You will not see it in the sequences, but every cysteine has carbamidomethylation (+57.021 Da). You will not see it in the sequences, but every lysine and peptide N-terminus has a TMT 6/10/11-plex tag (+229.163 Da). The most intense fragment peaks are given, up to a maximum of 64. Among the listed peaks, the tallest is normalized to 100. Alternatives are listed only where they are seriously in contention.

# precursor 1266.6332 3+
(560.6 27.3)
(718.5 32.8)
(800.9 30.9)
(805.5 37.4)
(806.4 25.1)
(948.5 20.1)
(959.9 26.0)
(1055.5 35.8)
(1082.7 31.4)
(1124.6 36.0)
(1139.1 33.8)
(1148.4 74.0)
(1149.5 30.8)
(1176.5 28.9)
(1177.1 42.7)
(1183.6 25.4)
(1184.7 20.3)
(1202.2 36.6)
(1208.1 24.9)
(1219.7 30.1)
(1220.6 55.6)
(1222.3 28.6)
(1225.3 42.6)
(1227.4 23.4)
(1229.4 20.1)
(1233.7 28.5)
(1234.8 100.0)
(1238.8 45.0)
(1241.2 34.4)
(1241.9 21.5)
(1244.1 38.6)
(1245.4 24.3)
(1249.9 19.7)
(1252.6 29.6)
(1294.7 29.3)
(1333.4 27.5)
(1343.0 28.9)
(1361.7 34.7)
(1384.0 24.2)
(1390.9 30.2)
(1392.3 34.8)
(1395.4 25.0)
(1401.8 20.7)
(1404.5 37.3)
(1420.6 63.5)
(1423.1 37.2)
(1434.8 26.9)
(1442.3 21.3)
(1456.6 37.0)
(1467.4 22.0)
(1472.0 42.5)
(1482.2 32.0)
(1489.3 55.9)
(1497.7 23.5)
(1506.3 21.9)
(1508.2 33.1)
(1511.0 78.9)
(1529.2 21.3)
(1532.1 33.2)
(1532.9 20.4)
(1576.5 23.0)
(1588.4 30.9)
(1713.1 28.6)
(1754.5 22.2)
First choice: HLSNVSSTGSIDM(+15.99)VDS(+79.97)PQLATLADEVSASLAK (55%) / HLSNVSSTGSIDM(+15.99)VDSPQLAT(+79.97)LADEVSASLAK (15%) / HLSNVSSTGS(+79.97)IDM(+15.99)VDSPQLATLADEVSASLAK (5%) / anything else (25%)
Measured neutral mass: 3796.878 Da
Marked peaks, assuming the first:
y5	718.5
y6	805.5
y6 isotope	806.4
b8	1055.5
y9	1148.4
y9 isotope	1149.5
y10	1219.7
b21 2+	1233.7
b22-H3PO4 2+	1241.2
b11-H2O or y23-H3PO4 2+	1294.7
y25 2+	1423.1
b26 2+	1497.7
b28 2+	1576.5

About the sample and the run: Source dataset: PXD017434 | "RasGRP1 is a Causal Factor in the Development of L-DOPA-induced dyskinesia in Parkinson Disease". The sample material stems from Mus musculus. Sample details: material: striatum; treatment: L-DOPA; extract: phosphopeptide enrichment (Fe-NTA). Digestion: trypsin. Acquired on Orbitrap Fusion with CID. Expect fragment mass errors of up to 0.5 m/z.